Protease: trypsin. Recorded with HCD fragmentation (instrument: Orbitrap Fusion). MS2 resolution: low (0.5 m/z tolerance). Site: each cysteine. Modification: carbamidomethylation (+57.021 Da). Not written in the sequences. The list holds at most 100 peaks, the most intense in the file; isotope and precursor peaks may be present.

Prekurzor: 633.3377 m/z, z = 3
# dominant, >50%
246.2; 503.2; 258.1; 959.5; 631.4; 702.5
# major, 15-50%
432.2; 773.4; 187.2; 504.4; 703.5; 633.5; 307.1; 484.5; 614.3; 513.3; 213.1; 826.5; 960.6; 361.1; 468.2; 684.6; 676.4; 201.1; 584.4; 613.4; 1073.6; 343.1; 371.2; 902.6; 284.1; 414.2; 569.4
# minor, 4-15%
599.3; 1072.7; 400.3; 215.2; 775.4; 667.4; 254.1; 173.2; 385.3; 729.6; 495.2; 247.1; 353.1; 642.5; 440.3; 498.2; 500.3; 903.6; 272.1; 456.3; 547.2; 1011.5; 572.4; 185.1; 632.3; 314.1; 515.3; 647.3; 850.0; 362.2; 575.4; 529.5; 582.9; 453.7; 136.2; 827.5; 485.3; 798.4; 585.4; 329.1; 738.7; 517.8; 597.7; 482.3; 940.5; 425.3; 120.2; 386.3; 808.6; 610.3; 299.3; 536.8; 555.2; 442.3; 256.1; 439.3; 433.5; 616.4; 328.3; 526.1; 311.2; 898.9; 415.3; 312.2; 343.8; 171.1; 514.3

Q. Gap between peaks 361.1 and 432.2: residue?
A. The difference is 71.1, which corresponds to alanine (A), residue mass 71.0.

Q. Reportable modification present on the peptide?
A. No, nothing to report.

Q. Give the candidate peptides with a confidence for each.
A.
#1 SGLLAALAEIGEAAQAADAR - 99%

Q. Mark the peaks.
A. 246.2 y2, 258.1 b3, 361.1 y3, 371.2 b4, 414.2 y4-H2O or a5, 432.2 y4, 442.3 b5, 503.2 y5, 513.3 b6, 514.3 b6 M+1, 536.8 y11^2, 614.3 y6-NH3, 702.5 y7, 703.5 y7 M+1, 773.4 y8, 826.5 b9, 827.5 b9 M+1, 902.6 y9, 903.6 y9 M+1, 959.5 y10, 960.6 y10 M+1

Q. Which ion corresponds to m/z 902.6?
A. Identity of m/z 902.6: y9 - the last 9 residues (EAAQAADAR), charge 1+.

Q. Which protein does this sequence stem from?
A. Chemotaxis protein CheA (KEC54_08825, A0AAX3WJD4), residues 893 to 912; the same sequence is also encoded elsewhere (other genes: 1).

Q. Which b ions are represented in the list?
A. b3, b4, b5, b6 and b9.